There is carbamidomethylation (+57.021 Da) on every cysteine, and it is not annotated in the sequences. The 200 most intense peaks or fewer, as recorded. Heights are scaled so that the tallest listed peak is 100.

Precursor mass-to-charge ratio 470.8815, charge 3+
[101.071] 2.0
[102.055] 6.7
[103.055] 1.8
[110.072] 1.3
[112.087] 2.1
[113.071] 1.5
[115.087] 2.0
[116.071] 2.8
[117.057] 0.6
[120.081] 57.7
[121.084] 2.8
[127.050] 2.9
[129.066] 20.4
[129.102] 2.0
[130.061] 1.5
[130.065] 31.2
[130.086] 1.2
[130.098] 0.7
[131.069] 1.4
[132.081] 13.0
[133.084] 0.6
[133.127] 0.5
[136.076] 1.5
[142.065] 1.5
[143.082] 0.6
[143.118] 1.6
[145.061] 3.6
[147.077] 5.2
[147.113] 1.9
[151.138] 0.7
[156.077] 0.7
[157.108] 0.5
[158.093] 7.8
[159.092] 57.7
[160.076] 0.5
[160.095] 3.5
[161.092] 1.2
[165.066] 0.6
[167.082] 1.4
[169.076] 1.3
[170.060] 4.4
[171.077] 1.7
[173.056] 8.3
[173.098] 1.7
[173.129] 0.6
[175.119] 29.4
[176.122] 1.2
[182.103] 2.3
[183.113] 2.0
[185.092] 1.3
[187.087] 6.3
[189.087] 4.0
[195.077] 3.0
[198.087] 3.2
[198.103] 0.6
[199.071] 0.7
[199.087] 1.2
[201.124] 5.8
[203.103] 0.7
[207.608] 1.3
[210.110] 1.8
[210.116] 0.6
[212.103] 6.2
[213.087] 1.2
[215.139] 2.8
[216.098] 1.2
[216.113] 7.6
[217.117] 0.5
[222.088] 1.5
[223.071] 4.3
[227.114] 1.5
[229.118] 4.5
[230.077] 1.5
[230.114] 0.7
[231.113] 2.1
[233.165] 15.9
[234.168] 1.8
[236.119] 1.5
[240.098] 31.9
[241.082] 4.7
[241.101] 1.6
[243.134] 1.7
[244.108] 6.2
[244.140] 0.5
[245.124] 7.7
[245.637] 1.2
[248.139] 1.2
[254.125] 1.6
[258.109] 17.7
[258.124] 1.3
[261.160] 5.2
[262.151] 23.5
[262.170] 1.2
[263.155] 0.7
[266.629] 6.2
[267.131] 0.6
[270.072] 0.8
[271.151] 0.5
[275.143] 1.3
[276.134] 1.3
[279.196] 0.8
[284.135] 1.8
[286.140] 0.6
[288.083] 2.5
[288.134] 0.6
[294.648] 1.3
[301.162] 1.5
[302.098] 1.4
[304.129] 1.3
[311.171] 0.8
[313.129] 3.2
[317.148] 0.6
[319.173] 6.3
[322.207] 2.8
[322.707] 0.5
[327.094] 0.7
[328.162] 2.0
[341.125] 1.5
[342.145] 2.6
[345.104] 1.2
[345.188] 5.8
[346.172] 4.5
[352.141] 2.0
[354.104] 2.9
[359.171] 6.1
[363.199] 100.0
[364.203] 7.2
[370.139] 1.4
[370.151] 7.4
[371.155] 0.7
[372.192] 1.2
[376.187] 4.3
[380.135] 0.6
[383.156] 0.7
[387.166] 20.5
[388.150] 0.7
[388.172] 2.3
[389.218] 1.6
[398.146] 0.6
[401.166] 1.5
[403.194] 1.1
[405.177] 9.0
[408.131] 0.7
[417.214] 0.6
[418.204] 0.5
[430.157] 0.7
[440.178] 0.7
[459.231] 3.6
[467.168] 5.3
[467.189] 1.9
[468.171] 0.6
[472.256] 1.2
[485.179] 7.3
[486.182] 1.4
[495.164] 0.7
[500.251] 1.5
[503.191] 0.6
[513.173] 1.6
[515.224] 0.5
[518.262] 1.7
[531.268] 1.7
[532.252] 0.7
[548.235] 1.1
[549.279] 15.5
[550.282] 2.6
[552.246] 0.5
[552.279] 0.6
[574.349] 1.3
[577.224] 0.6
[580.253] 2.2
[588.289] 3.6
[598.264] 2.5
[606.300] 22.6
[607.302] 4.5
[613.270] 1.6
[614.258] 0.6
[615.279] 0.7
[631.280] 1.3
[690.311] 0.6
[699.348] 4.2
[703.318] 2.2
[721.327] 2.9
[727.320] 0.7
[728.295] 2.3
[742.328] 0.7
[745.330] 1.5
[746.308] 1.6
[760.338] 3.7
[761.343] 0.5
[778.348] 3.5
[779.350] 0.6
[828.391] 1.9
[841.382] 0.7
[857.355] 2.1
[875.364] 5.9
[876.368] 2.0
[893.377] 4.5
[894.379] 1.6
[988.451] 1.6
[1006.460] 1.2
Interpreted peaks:
ion	m/z
y1 +R	175.119
y2 +S	262.151
y3 +T	363.199
y3(2+)	182.103
y4 +W	549.279
y4(2+)	275.143
y5 +G	606.300
y6 +D	721.327
y7 +G	778.348
y8 +D	893.377
y9 +L	1006.460
b2 +EQ	258.109
b3 +F	405.177
b4 +L	518.262
b6 +DG	690.311
y1-H2O	157.108
y1-NH3	158.093
y2-H2O	244.140
y2-NH3	245.124
y3-H2O	345.188
y3-NH3	346.172
y3-H2O(2+)	173.098
y4-H2O	531.268
y4-NH3	532.252
y4-NH3(2+)	266.629
y5-H2O	588.289
y5-H2O(2+)	294.648
y6-H2O	703.318
y7-H2O	760.338
y8-H2O	875.364
y9-H2O	988.451
b2-H2O	240.098
b2-NH3	241.082
b3-H2O	387.166
b3-NH3	388.150
b4-H2O	500.251
b5-H2O	615.279
a1	102.055
a2	230.114
internal DG-CO	145.061
internal TS-CO	161.092
internal TS-H2O	171.077
internal DG	173.056
internal TS	189.087
internal LD-CO	201.124
internal GW-CO	216.113
internal LD	229.118
internal GDG	230.077
internal FL-CO	233.165
internal GW	244.108
internal QF-CO	248.139
internal FL	261.160
internal QF	276.134
internal LDG	286.140
internal DGD	288.083
internal WT	288.134
internal DGDG	345.104
internal FLD	376.187
internal QFL	389.218
internal LDGD	401.166
Q immonium	101.071
R-NH3 immonium	112.087
F immonium	120.081
W immonium	159.092
F immonium 13C	121.084
W immonium 13C	160.095
y1 13C	176.122
internal GW-CO 13C	217.117
internal FL-CO 13C	234.168
b2-H2O 13C	241.101
y2 13C	263.155
y4-NH3(2+) 13C	267.131
y3 13C	364.203
b3-H2O 13C	388.172
y4 13C	550.282
y5 13C	607.302
y7-H2O 13C	761.343
y7 13C	779.350
y8-H2O 13C	876.368
y8 13C	894.379
Suggested sequence: EQFLDGDGWTSR
How sure: secure
Other candidates: none found
PTMs: none
Error: +1.1 ppm
Intensity explained: 69%
Bonds covered: 10 of 11
Residues the ladder does not order: E1-Q2

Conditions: Organism(s): Homo sapiens. Sample conditions: material: T lymphocyte nuclei; silac mix: resting vs IL-2 stimulated 5 min. The sample was digested using trypsin. Ion dissociation was performed by HCD.